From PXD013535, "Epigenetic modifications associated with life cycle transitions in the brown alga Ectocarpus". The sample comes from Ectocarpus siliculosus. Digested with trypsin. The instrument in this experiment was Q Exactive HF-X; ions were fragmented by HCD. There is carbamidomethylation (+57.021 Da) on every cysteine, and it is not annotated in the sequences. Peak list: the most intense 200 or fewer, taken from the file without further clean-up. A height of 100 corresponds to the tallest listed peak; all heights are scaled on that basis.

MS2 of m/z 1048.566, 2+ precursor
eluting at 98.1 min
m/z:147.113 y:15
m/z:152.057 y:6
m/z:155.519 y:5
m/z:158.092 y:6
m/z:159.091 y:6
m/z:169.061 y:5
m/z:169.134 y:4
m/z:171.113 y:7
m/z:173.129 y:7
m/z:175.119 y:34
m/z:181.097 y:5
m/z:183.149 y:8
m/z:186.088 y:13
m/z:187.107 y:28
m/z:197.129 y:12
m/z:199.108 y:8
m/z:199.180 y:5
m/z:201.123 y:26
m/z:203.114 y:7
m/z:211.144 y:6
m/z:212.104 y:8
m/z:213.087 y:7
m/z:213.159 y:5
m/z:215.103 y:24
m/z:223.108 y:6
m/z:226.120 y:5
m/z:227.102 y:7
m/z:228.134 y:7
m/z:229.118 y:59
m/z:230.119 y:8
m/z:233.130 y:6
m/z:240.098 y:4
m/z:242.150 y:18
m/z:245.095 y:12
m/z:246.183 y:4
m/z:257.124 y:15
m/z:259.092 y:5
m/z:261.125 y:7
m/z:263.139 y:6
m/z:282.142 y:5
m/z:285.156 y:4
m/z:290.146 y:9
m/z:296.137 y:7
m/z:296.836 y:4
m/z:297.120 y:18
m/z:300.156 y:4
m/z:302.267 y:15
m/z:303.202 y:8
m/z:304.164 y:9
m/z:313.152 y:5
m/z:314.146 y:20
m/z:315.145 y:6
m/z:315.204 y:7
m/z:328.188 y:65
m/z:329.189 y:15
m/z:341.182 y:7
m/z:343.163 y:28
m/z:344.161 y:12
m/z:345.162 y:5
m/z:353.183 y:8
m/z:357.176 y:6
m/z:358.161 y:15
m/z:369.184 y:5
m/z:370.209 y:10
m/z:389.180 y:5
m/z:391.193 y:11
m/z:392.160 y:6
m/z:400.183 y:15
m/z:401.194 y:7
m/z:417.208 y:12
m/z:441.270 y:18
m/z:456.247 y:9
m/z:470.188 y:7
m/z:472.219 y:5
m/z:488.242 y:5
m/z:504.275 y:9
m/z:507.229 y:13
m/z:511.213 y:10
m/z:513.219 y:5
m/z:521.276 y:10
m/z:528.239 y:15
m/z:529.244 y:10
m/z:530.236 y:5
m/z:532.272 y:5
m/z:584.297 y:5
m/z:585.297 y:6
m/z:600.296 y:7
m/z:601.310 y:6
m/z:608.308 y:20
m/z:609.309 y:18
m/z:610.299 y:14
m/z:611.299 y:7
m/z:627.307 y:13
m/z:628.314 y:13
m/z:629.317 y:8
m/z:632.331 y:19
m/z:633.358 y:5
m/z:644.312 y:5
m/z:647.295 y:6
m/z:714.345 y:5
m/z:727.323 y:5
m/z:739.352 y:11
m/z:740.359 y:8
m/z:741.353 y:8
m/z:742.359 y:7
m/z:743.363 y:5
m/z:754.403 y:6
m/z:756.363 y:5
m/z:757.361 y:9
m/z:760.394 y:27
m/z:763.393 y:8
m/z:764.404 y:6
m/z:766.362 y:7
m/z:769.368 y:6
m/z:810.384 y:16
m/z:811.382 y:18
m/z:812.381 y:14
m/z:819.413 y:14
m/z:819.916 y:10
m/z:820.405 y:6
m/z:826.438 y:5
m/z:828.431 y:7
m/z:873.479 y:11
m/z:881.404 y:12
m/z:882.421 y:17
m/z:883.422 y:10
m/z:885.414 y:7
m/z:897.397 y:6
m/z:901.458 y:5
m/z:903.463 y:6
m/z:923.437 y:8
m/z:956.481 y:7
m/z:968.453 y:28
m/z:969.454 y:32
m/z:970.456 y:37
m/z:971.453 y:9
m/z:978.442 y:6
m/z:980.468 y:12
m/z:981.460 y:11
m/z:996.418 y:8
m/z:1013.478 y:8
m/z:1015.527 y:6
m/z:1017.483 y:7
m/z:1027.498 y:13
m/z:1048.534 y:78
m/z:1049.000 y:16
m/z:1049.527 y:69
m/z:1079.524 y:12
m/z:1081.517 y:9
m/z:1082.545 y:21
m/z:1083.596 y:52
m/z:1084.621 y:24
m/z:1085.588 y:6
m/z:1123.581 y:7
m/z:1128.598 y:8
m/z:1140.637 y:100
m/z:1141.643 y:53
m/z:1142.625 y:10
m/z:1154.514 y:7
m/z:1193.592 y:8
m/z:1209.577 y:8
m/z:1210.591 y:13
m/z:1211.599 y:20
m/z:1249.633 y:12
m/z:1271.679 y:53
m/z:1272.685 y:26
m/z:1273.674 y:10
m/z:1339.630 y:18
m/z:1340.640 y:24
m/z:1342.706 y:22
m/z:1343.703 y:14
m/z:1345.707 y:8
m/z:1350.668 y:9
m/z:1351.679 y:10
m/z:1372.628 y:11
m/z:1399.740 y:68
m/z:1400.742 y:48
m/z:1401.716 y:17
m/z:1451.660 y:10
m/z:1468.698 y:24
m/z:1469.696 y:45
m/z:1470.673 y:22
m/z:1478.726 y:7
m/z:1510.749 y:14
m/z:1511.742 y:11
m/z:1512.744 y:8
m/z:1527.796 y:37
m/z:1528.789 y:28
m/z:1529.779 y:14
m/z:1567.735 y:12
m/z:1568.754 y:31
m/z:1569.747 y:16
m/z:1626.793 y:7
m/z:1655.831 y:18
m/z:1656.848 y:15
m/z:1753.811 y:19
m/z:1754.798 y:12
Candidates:
#1 DLVLQQGAMGPLLQQLTDR [99%]
Monoisotopic mass: 2095.1096 Da
Bonds covered: 15 of 18
Stretches of unproven order: D1-L2, G10-L12
Assignments: 158.092 y1-17 | 175.119 y1 | 201.123 a2 | 229.118 b2 | 230.119 b2 iso1 | 257.124 internal QGA | 290.146 y2 | 314.146 internal QQG | 328.188 b3 | 329.189 b3 iso1 | 370.209 internal LQQ | 391.193 y3 | 441.270 b4 | 504.275 y4 | 632.331 y5 | 754.403 b7 | 760.394 y6 | 828.431 y15^2 | 873.479 y7 | 956.481 b9 | 1140.637 y10 | 1141.643 y10 iso1 | 1271.679 y11 | 1272.685 y11 iso1 | 1342.706 y12 | 1343.703 y12 iso1 | 1399.740 y13 | 1400.742 y13 iso1 | 1510.749 y14-17 | 1511.742 y14-17 iso1 | 1512.744 y14-17 iso2 | 1527.796 y14 | 1528.789 y14 iso1 | 1655.831 y15 | 1656.848 y15 iso1